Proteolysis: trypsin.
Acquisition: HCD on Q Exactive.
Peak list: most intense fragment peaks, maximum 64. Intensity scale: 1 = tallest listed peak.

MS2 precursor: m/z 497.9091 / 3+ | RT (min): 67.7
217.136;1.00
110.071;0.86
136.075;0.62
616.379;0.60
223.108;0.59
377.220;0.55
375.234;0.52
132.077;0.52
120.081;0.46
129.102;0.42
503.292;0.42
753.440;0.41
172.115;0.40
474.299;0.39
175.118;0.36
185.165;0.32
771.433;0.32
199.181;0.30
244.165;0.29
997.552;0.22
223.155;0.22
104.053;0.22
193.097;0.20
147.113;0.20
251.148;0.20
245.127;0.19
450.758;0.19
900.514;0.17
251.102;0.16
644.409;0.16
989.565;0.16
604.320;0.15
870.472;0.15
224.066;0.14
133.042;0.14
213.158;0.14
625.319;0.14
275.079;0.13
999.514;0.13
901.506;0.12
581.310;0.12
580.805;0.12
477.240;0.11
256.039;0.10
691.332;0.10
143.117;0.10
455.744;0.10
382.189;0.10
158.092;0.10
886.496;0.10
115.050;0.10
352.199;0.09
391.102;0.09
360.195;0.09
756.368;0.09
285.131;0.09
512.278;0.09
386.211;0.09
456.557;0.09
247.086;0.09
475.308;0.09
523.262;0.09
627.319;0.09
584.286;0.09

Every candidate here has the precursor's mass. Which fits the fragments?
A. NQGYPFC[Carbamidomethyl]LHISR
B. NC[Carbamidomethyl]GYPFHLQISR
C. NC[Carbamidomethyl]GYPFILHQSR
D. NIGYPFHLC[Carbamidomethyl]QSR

NC[Carbamidomethyl]GYPFHLQISR, labeled B. How many b and y ions does each candidate match? 3 for A, 11 for B, 8 for C and 1 for D.

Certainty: high
Ion assignments: imm. H 110.071, imm. F 120.081, imm. C(cam) 133.042, imm. Y 136.075, y1-NH3+ 158.092, y1+ 175.118, y2-NH3+ 245.127, a2+ 247.086, b2+ 275.079, y3+ 375.234, y6++ 377.220, int(PFH) 382.189, y7++ 450.758, y4+ 503.292, y9++ 580.805, y9++ M+1 581.310, y5+ 616.379, y6+ 753.440, y7+ 900.514, y8+ 997.552